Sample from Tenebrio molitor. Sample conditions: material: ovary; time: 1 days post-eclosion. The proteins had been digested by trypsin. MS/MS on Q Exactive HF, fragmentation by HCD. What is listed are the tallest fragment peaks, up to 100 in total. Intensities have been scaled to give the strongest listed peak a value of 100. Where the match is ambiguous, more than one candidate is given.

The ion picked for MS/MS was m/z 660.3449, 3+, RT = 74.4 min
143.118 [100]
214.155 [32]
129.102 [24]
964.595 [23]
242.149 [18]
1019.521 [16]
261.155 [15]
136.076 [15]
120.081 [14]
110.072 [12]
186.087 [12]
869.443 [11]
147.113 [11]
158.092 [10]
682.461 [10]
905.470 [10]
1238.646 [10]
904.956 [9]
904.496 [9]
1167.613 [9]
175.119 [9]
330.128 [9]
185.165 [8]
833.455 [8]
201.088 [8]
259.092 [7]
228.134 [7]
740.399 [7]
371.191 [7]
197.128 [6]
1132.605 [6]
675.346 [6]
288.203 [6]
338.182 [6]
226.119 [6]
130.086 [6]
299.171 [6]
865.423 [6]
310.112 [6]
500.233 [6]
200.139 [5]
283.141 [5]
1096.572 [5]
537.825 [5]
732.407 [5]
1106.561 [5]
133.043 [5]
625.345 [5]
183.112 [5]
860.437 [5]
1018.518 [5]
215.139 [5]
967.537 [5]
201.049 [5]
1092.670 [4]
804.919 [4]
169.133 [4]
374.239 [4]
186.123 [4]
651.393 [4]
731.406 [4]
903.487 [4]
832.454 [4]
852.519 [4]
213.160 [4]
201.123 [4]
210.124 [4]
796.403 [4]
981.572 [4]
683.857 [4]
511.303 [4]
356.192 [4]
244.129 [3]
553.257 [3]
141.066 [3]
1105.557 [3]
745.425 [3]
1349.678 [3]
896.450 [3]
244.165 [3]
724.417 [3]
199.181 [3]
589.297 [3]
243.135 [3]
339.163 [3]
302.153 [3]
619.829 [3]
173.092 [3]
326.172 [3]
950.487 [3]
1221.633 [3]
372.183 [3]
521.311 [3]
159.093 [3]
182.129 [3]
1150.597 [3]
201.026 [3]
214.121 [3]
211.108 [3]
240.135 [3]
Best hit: [Carbamidomethyl]-IAEELQAAEDKVNHLNK (probable, 85%)
Theoretical neutral mass: 1978.0120 Da | Precursor mass error: +0.5 ppm | Explained intensity: 54% | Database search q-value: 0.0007 | Source protein: Myosin heavy chain, muscle (GEV33_005107, A0A8J6HQ90) | Protein positions: 1408-1424 | Residues whose order the peaks leave open: D10-K11
Assignments:
H immonium 110.072
y1-H2O+ 129.102
y1-NH3+ 130.086
a1+ 143.118
y1+ 147.113
int(AE-CO) 173.092
int(VN-CO) 186.123
int(LN-CO) 200.139
int(AE) 201.088
int(VN) 214.121
a2+ 214.155
int(EL-CO) 215.139
int(LN) 228.134
b2+ 242.149
int(EL) 243.135
y2-NH3+ 244.129
int(EE) 259.092
y2+ 261.155
int(AEE) 330.128
b3+ 371.191
y3+ 374.239
b4+ 500.233
y4+ 511.303
y11++ 619.829
y5+ 625.345
y12-NH3++ 675.346
y12++ 683.857
y6+ 724.417
y13++ 740.399
y14-NH3++ 796.403
y14++ 804.919
y15-H2O++ 860.437
y15++ 869.443
y16-NH3++ 896.450
y16++ 904.956
y8+ 967.537
y9+ 1096.572
y10-NH3+ 1150.597
y10+ 1167.613
y11-NH3+ 1221.633
y11+ 1238.646
y12-NH3+ 1349.678